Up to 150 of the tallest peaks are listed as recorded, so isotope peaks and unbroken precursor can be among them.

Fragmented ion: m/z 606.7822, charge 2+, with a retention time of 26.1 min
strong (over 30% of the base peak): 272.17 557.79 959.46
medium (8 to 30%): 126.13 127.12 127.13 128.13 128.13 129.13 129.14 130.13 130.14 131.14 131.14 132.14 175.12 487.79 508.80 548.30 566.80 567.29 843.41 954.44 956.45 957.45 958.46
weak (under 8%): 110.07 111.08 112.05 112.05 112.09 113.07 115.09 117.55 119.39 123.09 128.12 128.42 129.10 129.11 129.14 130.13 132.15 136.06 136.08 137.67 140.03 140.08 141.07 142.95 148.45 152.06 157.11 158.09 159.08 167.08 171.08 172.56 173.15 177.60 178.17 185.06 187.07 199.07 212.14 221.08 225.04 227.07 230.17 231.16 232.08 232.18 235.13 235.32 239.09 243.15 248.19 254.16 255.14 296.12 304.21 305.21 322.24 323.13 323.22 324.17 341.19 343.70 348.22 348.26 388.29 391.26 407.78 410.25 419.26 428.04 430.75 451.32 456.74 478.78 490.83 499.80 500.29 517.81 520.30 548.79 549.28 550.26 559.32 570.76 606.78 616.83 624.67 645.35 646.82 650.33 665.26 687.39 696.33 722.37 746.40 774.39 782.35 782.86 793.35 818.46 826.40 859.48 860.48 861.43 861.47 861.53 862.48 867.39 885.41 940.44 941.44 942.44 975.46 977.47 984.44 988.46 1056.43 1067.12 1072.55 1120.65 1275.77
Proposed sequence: [TMTpro]-NEPES[Phospho]PR
Match confidence: 0.99
Next best: none close
Mods: a TMTpro tag on the N-terminus and phosphorylation on S5 | Formula: C41[13C]7H79N12[15N]2O20P | Calculated mass: 1211.5508 Da | Precursor mass error: -0.8 ppm | Bonds covered: 6 of 6
Annotation:
112.09  imm R-NH3
126.13  reporter ion
127.12  reporter ion
127.13  reporter ion
128.12  reporter ion
128.13  reporter ion
128.13  reporter ion
129.11  imm R
129.13  reporter ion
129.14  reporter ion
129.14  reporter ion
130.13  reporter ion
130.13  reporter ion
130.14  reporter ion
131.14  reporter ion
131.14  reporter ion
132.14  reporter ion
132.15  reporter ion
157.11  y(1)-H2O+
158.09  y(1)-NH3+
175.12  y(1)+
254.16  y(2)-H2O+
255.14  y(2)-NH3+
272.17  y(2)+
305.21  tag ion
341.19  y(3)-H3PO4+
391.26  a(1)+
419.26  b(1)+
520.30  a(2)+
548.30  b(2)+
557.79  precursor-H3PO4++
567.29  y(5)-H3PO4+
606.78  precursor++
645.35  b(3)+
665.26  y(5)+
696.33  y(6)-H3PO4+
746.40  a(4)+
774.39  b(4)+
843.41  b(5)-H3PO4+

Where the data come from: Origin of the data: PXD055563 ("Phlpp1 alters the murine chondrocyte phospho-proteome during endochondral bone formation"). Sample organism: Mus musculus. Recorded for this sample: material: chondrocytes; extract: phosphopeptide enriched (Fe-NTA); fraction: 11. Digestion enzyme: trypsin. What were the spectra measured on? Orbitrap Fusion Lumos.